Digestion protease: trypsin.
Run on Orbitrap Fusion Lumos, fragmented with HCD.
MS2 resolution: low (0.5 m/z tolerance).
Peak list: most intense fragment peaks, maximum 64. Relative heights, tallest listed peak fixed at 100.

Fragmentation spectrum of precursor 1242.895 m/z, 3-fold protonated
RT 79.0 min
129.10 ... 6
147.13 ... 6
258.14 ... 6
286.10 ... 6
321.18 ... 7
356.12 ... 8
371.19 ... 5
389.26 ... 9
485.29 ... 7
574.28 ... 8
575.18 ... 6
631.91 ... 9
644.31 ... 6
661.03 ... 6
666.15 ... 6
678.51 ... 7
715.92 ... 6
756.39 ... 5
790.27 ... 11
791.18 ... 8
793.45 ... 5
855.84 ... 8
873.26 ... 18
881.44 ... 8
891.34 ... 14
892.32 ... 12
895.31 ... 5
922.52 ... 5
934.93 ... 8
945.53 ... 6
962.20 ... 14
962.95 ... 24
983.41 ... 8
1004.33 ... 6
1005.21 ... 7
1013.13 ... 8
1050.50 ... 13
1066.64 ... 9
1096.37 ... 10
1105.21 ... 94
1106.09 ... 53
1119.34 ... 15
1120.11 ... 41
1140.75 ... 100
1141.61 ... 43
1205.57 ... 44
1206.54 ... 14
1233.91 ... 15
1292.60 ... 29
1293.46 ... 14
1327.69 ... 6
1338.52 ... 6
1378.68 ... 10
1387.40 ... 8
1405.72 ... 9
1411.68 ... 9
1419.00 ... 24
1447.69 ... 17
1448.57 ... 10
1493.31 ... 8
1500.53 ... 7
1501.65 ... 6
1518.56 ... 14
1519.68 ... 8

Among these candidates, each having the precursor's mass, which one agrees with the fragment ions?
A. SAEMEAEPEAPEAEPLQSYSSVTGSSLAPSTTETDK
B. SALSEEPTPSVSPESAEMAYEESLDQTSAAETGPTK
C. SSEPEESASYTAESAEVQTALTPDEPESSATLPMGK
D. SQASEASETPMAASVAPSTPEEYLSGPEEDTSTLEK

Candidate D. Matching b and y ions: 5 for A, 6 for B, 4 for C and 22 for D.

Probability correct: 99%
Fragment annotation:
129.10 y1-H2O
147.13 y1
258.14 y2-H2O
356.12 b4-H2O
371.19 y3-H2O
389.26 y3
485.29 b5-H2O
574.28 b6
644.31 b7-NH3
678.51 y6
790.27 b8
793.45 y7
873.26 b9-H2O
891.34 b9
922.52 y8
1013.13 y18^2+
1105.21 y20^2+
1119.34 b11
1140.75 y21^2+
1205.57 y11
1206.54 y11 13C
1233.91 y23^2+
1292.60 y12
1293.46 y12 13C
1338.52 b27^2+
1405.72 y13
1419.00 y27^2+
1447.69 b15
1448.57 b15 13C
1518.56 b16
1519.68 b16 13C